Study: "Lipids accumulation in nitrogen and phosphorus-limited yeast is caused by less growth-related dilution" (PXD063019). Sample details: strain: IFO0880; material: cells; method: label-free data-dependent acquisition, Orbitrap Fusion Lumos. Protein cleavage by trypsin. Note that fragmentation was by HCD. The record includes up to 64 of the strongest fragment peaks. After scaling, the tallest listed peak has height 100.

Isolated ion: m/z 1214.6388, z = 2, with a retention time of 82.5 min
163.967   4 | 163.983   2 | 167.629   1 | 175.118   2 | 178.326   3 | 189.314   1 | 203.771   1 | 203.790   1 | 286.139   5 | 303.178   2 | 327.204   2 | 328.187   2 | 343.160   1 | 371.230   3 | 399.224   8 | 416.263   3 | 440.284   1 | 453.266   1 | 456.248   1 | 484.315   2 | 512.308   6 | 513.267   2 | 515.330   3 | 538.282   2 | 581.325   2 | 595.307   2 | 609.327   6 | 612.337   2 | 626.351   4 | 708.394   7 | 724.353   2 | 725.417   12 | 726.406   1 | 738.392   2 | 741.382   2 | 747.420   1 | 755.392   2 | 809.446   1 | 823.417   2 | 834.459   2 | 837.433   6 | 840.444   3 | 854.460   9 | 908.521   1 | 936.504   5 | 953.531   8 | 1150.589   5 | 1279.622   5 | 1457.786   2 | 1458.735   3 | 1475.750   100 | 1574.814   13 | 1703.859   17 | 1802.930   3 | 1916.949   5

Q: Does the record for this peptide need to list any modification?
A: No.

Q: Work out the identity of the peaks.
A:
- y_1, 175.118
- y_2, 303.178
- y_3, 416.263
- y_4, 515.330
- y_6, 747.420
- y_7, 834.459
- y_10, 1150.589
- y_11, 1279.622
- y_13, 1475.750
- y_14, 1574.814
- y_15, 1703.859
- y_16, 1802.930
- y_17, 1916.949
- b_3, 286.139
- b_4, 399.224
- b_5, 512.308
- b_6, 626.351
- b_7, 725.417
- b_8, 854.460
- b_9, 953.531
- y_13-NH3, 1458.735
- b_6-NH3, 609.327
- b_7-NH3, 708.394
- b_8-NH3, 837.433
- b_9-NH3, 936.504
- a_4, 371.230
- a_5, 484.315
- internal LNV, 327.204
- internal DVL, 328.187
- internal NVE, 343.160
- internal VLLN, 440.284
- internal LNVE, 456.248

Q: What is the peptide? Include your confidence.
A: ADVLLNVEVPVETTNSTMVIQR (high)

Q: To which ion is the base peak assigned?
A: The annotation at m/z 1475.750 is y_13, which stands for the last 13 residues (PVETTNSTMVIQR), charge 1+.

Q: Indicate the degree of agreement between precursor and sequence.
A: The calculated m/z is 1214.6412, so the error is -2.0 ppm.

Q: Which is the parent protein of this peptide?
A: Dynein (AAT19DRAFT_8487, A0A2T0AHD3, Rhodotorula toruloides), residues 258 to 279 (shared; other genes: 1).